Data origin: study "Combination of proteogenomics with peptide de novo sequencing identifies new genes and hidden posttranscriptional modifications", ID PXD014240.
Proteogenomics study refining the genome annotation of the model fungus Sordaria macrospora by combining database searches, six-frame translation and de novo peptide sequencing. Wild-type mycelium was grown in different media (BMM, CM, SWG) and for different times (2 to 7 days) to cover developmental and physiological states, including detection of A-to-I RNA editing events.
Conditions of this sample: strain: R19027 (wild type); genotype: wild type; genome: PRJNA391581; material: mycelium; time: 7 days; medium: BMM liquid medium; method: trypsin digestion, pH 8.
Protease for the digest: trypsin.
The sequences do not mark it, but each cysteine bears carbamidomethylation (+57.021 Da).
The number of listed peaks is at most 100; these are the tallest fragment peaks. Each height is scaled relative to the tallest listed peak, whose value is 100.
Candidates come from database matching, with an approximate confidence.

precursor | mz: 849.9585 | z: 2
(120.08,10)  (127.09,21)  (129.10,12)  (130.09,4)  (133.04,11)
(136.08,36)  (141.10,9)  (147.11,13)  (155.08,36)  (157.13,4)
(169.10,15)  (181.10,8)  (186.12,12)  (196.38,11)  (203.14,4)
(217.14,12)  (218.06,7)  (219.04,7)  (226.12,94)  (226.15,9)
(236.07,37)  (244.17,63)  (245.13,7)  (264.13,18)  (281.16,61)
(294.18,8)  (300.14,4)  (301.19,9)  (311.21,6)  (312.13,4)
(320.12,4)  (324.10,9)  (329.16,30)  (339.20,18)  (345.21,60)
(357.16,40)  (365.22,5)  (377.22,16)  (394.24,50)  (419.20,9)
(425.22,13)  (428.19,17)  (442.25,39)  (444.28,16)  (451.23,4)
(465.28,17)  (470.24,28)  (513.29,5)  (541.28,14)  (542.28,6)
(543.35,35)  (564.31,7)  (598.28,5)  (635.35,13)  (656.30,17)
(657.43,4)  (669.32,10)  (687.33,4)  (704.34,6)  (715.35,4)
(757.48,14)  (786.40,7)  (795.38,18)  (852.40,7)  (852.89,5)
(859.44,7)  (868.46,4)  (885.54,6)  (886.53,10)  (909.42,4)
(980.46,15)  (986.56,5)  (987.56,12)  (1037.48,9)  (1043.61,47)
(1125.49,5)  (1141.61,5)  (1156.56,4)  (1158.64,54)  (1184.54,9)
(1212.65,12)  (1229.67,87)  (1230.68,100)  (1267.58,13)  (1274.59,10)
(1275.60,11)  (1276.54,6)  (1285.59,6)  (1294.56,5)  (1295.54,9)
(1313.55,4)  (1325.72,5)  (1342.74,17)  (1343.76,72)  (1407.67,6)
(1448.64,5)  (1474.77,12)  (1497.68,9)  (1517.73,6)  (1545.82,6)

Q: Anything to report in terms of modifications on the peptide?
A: No, none.

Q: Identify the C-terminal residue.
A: Lysine (K)

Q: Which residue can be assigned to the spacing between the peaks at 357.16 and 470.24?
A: gap=113.08; residue=leucine or isoleucine (L/I); residue mass=113.08

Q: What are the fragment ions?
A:
- y1, 147.11
- y2, 244.17
- y3, 345.21
- y4, 444.28
- y5, 543.35
- y7, 757.48
- y8, 885.54
- y10, 1043.61
- y11, 1158.64
- y12, 1229.67
- b2, 155.08
- b3, 226.12
- b4, 357.16
- b5, 470.24
- b6, 541.28
- b7, 656.30
- b12, 1156.56
- y1-18, 129.10
- y1-17, 130.09
- y2-18, 226.15
- y11-17, 1141.61
- y12-17, 1212.65
- y13-17, 1325.72
- a2, 127.09
- a4, 329.16
- a5, 442.25
- a6, 513.29
- internal PA-28, 141.10
- internal PA, 169.10
- internal ML-28, 217.14
- internal ML, 245.13
- internal PAM, 300.14
- y12 isotope, 1230.68

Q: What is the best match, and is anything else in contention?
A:
  GPAMLADGTQTIVVTPK: 0.99

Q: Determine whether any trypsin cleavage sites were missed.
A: It has none.